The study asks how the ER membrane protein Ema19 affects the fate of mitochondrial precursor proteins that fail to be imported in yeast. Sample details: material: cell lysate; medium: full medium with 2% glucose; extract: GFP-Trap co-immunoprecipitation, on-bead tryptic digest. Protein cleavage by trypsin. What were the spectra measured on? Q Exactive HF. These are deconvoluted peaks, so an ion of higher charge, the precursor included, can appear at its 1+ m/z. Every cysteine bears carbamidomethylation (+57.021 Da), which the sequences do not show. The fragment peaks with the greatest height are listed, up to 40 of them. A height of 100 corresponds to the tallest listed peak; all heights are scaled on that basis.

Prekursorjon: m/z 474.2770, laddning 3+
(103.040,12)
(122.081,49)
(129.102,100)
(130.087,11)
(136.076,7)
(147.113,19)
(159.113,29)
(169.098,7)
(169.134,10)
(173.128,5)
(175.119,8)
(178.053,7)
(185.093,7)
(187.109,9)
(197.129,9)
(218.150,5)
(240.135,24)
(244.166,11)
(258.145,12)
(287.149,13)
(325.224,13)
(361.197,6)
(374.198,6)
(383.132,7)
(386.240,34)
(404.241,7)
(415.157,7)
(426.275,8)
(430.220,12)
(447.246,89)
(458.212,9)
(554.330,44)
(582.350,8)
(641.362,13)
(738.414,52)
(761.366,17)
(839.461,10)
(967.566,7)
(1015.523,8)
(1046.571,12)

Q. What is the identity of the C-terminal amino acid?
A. Lysine, K.

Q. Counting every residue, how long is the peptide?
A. The peptide is 14 residues long.

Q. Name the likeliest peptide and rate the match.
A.
1. KEPVKTPSPAPAAK | 99%

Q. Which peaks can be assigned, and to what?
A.
y_1+: 147.113
y_2+: 218.150
y_4+: 386.240
y_6+: 554.330
y_7+: 641.362
y_8+: 738.414
y_9+: 839.461
y_10+: 967.566
b_2+: 258.145
y_1-H2O+: 129.102
y_1-NH3+: 130.087
y_8-NH3++: 361.197
b_2-H2O+: 240.135
b_3-H2O++: 169.098
PVK internal: 325.224